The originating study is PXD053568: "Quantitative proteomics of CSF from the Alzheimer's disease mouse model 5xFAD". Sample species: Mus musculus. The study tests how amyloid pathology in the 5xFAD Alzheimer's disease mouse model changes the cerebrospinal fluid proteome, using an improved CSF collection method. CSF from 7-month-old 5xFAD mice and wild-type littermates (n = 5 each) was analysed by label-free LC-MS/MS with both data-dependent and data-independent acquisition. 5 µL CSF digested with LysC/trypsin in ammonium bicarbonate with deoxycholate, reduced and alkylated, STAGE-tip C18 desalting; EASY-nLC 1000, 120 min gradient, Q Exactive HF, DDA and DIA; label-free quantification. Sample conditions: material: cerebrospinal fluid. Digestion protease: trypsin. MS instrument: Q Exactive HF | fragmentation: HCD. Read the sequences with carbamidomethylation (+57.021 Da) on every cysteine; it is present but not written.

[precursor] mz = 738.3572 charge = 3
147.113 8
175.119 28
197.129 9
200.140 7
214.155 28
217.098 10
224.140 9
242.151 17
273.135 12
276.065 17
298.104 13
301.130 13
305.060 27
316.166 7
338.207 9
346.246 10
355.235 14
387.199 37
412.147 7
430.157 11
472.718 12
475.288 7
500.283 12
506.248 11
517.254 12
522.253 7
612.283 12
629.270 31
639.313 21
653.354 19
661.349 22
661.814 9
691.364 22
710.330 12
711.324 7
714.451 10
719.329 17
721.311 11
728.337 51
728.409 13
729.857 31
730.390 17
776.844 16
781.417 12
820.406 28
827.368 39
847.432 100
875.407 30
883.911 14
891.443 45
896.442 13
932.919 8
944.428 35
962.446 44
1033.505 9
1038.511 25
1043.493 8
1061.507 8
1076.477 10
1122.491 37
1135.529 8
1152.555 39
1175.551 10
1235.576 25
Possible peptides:
1. HYQAEVFSVNFAESEEAKK	secure
Modified residues: none; Chemical formula: C99H145N25O33; Intensity explained: 39%; Backbone bonds with an ion: 13 of 18; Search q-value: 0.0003; Termini: one end was not made by the enzyme; Residues whose order the peaks leave open: H1-Y2, Q3-E5, S14-E15, A17-K18
Identified fragments:
147.113 8 y1
175.119 28 none
197.129 9 none
200.140 7 none
214.155 28 none
217.098 10 none
224.140 9 none
242.151 17 none
273.135 12 a2
276.065 17 none
298.104 13 none
301.130 13 b2
305.060 27 none
316.166 7 none
338.207 9 none
346.246 10 y3
355.235 14 none
387.199 37 none
412.147 7 none
430.157 11 none
472.718 12 b8-H2O²⁺
475.288 7 y4
500.283 12 none
506.248 11 none
517.254 12 none
522.253 7 b9-H2O²⁺
612.283 12 none
629.270 31 b5
639.313 21 none
653.354 19 none
661.349 22 none
661.814 9 b11²⁺
691.364 22 y6
710.330 12 b6-H2O
711.324 7 none
714.451 10 none
719.329 17 none
721.311 11 none
728.337 51 b6
728.409 13 none
729.857 31 none
730.390 17 none
776.844 16 none
781.417 12 none
820.406 28 y7
827.368 39 none
847.432 100 none
875.407 30 b7
883.911 14 none
891.443 45 y8
896.442 13 none
932.919 8 none
944.428 35 b8-H2O
962.446 44 b8
1033.505 9 none
1038.511 25 y9
1043.493 8 b9-H2O
1061.507 8 b9
1076.477 10 none
1122.491 37 none
1135.529 8 y10-NH3
1152.555 39 y10
1175.551 10 b10
1235.576 25 none